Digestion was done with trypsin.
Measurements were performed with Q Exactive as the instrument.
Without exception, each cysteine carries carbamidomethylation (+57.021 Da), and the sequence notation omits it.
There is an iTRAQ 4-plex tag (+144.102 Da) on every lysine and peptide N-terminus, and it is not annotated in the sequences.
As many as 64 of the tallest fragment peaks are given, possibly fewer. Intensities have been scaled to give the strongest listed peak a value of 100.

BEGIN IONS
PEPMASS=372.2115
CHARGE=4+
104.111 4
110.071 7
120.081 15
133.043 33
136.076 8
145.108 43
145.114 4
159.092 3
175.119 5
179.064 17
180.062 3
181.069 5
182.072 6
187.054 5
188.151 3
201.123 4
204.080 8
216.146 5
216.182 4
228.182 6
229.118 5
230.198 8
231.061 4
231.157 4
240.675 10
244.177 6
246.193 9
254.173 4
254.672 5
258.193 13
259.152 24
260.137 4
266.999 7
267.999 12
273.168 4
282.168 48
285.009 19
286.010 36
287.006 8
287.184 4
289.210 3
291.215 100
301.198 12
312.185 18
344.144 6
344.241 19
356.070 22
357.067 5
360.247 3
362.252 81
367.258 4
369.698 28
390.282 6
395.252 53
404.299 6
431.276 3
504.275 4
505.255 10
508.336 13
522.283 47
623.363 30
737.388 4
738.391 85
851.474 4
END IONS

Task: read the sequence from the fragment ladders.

In neutral form, the 4+ precursor at m/z 372.2115 has a mass of 1484.817 Da.

y-ion ladder, read starting at the C-terminus, from H2O plus a proton (19.018):
y1 291.215: +272.197 = K(+144.10)
y2 362.252: +71.037 = A
y3 522.283: +160.031 = C(+57.02)
What is left from the last y ion to MH+: 963.54 = an unread stretch

b series (read from the N-terminus; start 1.007, a proton):
b1 282.168: +281.161 = H with the terminal +144.10
b2 395.252: +113.084 = L/I
b3 508.336: +113.084 = L/I
b4 623.363: +115.027 = D
b5 738.391: +115.028 = D
b6 851.474: +113.083 = L/I

The complement of y 522.283 lies 113.07 from b 851.474: L/I

Matched to HILDDIICAK, 1484.826 Da calc. Note that the steps do not separate L from I.

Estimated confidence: 0.90
Peak assignments:
y1 +K 291.215
y2 +A 362.252
y3 +C 522.283
b1 +H 282.168
b2 +I 395.252
b3 +L 508.336
b3^2 254.672
b4 +D 623.363
b4^2 312.185
b5 +D 738.391
b5^2 369.698
b6 +I 851.474
y2-18 344.241
y3-18 504.275
y3-17 505.255
a1 254.173
a2 367.258
internal-LD-28 201.123
internal-LD 229.118
internal-DD 231.061
internal-LDD 344.144
Imm-H 110.071
Imm-C(cam) 133.043
tag ion 145.108